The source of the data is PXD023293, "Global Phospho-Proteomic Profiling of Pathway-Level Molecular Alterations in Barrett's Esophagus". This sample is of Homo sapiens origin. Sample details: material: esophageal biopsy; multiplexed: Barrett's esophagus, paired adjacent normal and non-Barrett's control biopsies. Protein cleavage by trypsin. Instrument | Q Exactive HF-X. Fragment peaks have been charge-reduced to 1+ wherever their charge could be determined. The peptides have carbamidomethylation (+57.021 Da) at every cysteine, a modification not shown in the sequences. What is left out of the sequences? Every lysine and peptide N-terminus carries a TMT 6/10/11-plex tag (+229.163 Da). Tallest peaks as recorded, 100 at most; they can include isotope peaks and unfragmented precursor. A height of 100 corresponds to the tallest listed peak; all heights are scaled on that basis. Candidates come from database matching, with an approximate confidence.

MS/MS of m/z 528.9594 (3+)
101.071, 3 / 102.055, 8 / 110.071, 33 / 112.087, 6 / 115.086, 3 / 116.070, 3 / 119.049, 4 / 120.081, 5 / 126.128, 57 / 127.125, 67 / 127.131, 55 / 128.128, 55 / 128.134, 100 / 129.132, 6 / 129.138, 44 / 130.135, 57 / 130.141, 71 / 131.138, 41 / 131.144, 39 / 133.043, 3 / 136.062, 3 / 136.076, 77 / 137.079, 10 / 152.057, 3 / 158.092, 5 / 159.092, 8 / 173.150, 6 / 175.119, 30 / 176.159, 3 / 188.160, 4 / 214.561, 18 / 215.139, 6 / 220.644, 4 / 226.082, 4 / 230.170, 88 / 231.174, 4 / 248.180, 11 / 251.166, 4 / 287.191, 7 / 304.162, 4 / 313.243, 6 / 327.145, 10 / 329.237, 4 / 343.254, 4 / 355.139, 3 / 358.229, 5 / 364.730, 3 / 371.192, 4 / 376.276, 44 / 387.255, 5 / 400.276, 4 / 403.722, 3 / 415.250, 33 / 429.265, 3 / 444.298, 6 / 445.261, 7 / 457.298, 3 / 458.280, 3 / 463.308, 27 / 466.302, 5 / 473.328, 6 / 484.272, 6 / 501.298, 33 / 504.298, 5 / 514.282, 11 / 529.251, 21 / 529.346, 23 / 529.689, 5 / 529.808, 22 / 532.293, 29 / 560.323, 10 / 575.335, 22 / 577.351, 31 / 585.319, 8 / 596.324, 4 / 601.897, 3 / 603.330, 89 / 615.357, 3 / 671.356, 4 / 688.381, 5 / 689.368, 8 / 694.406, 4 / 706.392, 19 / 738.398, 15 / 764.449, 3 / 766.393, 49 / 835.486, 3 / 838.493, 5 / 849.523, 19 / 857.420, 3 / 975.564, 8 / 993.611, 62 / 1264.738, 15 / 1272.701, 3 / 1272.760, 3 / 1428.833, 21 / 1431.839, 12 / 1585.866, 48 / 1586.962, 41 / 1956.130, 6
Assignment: GASSAYLENSK
Probability: 0.99
Modified residues: only the fixed ones | Molecular formula: C63[13C]8H115N15[15N]2O23 | Calculated monoisotopic mass: 1583.8561 Da | Explained intensity: 64% | Protein's organism: Homo sapiens | Order taken from the database: none
Fragment annotation: imm. E 102.055 | tag reporter 126.128 | tag reporter 127.125 | tag reporter 127.131 | tag reporter 128.128 | tag reporter 128.134 | tag reporter 129.132 | tag reporter 129.138 | tag reporter 130.135 | tag reporter 130.141 | tag reporter 131.138 | tag reporter 131.144 | imm. Y 136.076 | imm. Y isotope 137.079 | tag ion 230.170 | tag ion isotope 231.174 | b1 287.191 | b2 358.229 | y1 376.276 | b3 445.261 | y2 463.308 | a4 504.298 | b4-H2O 514.282 | b4 532.293 | y3-NH3 560.323 | a5 575.335 | y3 577.351 | b5-H2O 585.319 | b5 603.330 | y4-H2O 688.381 | y4-NH3 689.368 | y4 706.392 | a6 738.398 | b6 766.393